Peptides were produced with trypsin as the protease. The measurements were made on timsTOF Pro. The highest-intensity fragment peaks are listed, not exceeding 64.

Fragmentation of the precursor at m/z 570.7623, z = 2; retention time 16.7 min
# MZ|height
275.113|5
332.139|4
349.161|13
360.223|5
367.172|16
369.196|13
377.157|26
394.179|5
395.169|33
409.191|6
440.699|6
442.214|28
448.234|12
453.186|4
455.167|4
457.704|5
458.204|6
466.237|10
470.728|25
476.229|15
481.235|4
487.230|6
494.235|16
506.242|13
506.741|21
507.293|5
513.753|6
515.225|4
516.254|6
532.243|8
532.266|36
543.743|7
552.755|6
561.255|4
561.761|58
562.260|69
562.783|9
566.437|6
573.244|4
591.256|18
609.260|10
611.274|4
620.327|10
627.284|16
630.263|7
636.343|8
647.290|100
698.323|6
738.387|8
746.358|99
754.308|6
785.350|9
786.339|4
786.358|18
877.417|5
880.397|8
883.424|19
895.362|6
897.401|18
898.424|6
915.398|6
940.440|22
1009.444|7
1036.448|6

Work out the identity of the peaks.
y5 647.29
y6 746.36
prec-NH3++ 562.26
prec-H2O++ 561.76
y4 532.27
b4 395.17
y7++ 442.21
b4-H2O 377.16
y8++ 470.73
y8 940.44
y7 883.42
b6-H2O 591.26
a4 367.17
b5 494.24
b5-H2O 476.23
y9++ 506.24
y3 369.20
b6 609.26
y5-NH3 630.26
b7-H2O 754.31
HVDY internal 515.23

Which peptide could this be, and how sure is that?
EAGHVDYHGR
P(correct): 99%
Alternative assignments: none close

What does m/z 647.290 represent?
m/z 647.290 = y5; the last 5 residues (DYHGR), charge 1+.

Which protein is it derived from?
glycogenin glucosyltransferase (XAT740_LOCUS18175, A0A814NX25, Adineta ricciae), residues 425 to 434 (shared; other genes: 3).

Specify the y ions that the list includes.
y3, y4, y5, y6, y7, y8 and y9.

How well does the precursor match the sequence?
The theoretical value, m/z 570.7627, yields a relative error of -0.7 ppm.